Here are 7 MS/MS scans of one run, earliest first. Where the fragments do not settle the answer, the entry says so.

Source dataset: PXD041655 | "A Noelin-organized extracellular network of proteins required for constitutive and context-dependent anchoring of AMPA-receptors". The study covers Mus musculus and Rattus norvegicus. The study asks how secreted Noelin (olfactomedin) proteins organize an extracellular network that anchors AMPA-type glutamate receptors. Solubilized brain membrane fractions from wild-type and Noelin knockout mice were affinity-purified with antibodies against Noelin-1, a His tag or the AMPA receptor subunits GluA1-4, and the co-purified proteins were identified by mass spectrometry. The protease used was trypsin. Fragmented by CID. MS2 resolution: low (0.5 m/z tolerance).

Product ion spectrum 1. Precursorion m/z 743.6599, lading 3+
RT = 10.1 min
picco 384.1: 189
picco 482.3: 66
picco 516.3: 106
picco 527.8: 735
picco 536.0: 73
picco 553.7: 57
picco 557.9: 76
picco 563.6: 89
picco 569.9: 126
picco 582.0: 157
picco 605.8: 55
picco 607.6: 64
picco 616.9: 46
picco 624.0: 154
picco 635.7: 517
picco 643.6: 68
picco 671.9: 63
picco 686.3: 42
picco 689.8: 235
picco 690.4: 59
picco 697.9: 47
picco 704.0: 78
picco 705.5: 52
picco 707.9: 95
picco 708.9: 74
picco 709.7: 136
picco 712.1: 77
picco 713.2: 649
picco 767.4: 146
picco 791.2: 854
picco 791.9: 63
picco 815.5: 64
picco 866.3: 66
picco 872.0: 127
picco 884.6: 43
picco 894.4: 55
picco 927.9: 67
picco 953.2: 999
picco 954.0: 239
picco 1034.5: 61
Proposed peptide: no reliable match

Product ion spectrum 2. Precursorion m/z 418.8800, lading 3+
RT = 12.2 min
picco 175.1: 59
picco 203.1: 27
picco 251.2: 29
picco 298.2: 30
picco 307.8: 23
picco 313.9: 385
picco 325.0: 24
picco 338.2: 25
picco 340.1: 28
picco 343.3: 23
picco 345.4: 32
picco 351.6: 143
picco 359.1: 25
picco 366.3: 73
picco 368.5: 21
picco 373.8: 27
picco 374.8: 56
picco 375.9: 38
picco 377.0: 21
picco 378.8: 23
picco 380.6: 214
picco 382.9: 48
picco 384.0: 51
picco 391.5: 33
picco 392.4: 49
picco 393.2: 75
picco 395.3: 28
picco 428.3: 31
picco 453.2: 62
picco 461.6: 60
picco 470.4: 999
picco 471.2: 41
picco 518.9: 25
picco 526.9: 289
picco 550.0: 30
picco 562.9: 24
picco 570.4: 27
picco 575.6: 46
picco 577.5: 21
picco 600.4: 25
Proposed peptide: DSLHANTANRR, high
Bonds covered: 4 of 10
Residues whose order the peaks leave open: A5-R11
Annotated peaks: b2 at 203.1 | y8+++ at 313.9 | y9+++ at 351.6 | y10+++ at 380.6 | b4 at 453.2 | y8++ at 470.4 | y9++ at 526.9

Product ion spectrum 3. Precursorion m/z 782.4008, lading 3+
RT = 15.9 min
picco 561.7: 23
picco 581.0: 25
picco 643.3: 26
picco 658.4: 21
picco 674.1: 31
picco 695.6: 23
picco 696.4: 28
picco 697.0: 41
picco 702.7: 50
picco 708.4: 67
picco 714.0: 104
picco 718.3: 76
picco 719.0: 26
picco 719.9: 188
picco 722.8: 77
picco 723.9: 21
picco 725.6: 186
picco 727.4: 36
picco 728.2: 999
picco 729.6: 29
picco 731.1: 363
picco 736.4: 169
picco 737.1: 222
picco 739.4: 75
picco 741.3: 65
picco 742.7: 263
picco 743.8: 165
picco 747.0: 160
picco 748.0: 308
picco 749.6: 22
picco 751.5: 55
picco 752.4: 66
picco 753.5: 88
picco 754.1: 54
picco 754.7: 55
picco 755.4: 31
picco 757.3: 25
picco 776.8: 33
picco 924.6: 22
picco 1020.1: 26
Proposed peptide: no peptide assigned

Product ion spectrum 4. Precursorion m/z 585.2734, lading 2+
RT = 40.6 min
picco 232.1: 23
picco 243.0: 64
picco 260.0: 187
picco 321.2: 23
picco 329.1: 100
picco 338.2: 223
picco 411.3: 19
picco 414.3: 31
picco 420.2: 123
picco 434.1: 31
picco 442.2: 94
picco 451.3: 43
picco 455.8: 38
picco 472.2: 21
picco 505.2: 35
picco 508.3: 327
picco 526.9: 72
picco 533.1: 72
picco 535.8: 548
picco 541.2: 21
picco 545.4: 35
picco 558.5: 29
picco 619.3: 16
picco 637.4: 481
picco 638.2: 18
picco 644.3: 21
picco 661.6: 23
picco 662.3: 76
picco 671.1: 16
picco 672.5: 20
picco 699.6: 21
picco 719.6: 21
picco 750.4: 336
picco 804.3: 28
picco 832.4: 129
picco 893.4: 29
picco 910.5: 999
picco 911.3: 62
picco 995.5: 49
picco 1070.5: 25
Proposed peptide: VC[Carbamidomethyl]C[Carbamidomethyl]IEGIYR, high
Bonds covered: 8 of 8
Species: Mus musculus
Residues whose order the peaks leave open: none
Annotated peaks: a2 at 232.1 | b2 at 260.0 | y2-NH3 at 321.2 | y2 at 338.2 | b3 at 420.2 | y3 at 451.3 | y7++ at 455.8 | a4 at 505.2 | y4 at 508.3 | b4 at 533.1 | y8++ at 535.8 | y5-H2O at 619.3 | y5 at 637.4 | y5 M+1 at 638.2 | b5-H2O at 644.3 | b5 at 662.3 | y6 at 750.4 | a7 at 804.3 | b7 at 832.4 | y7-NH3 at 893.4 | y7 at 910.5 | y7 M+1 at 911.3 | b8 at 995.5 | y8 at 1070.5

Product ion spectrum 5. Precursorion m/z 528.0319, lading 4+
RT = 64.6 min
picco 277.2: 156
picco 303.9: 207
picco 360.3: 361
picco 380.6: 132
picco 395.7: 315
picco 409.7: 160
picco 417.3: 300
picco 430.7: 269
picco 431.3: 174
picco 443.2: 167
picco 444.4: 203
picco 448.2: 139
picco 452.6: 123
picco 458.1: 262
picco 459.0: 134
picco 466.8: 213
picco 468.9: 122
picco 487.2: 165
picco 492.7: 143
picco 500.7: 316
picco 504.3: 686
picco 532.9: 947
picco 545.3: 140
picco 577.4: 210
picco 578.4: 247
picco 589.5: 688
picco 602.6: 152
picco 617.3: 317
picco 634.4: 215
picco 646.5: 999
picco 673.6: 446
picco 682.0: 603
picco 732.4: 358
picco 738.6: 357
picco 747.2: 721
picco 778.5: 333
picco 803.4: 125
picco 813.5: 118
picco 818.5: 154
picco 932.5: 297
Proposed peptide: GYHYIIANLGFKDISLER, high
Bonds covered: 9 of 17
Residues whose order the peaks leave open: G1-I5, G10-K12, L16-R18
Annotated peaks: b7++ at 409.7 | y3 at 417.3 | b8++ at 466.8 | y4 at 504.3 | y9++ at 532.9 | y10++ at 589.5 | y5 at 617.3 | b5 at 634.4 | y11++ at 646.5 | y12++ at 682.0 | y6 at 732.4 | y13++ at 738.6 | b13++ at 747.2 | b14++ at 803.4 | b7 at 818.5 | b8 at 932.5

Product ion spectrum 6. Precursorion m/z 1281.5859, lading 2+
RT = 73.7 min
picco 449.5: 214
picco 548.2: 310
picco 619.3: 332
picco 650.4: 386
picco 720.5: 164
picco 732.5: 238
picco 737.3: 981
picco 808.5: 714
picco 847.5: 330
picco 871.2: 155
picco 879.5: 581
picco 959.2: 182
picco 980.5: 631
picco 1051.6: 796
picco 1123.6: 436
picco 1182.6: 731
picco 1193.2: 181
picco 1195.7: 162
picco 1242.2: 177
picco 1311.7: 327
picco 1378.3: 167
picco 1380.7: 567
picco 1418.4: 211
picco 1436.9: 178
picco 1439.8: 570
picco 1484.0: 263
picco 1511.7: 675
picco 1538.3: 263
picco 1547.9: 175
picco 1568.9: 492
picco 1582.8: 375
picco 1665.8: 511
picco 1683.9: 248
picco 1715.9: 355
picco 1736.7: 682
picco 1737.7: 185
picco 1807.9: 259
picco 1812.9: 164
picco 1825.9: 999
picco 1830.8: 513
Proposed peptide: none found

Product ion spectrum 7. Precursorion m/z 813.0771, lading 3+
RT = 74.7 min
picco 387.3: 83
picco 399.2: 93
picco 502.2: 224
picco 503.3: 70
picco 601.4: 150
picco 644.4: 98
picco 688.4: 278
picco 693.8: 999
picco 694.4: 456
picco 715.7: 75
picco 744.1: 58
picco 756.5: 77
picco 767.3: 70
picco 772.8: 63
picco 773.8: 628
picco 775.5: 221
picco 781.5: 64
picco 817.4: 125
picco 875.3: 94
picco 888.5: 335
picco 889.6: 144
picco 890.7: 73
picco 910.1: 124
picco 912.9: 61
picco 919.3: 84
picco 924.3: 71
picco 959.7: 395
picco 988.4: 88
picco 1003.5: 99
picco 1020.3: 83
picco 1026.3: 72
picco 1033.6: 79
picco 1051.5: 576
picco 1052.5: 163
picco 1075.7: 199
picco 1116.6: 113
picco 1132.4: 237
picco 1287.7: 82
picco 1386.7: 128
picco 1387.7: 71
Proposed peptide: APVMPLSC[Carbamidomethyl]FLGNVYAESVDVLR, high
Bonds covered: 12 of 21
Species: Mus musculus
Residues whose order the peaks leave open: A1-M4, P5-F9, G11-N12, V18-D19
Annotated peaks: y3 at 387.3 | b4 at 399.2 | y4 or b9++ at 502.2 | y5 at 601.4 | b12++ at 644.4 | y6 at 688.4 | b13++ at 693.8 | b14++ at 775.5 | y7 at 817.4 | b16++ at 875.3 | y8 at 888.5 | y8 M+1 at 889.6 | b17-H2O++ at 910.1 | b17++ at 919.3 | b18-H2O++ at 959.7 | b9 at 1003.5 | y18++ at 1020.3 | b19++ at 1026.3 | y9-H2O at 1033.6 | y9 at 1051.5 | y9 M+1 at 1052.5 | b20++ at 1075.7 | b10 at 1116.6 | b21++ at 1132.4 | b12 at 1287.7 | b13 at 1386.7 | b13 M+1 at 1387.7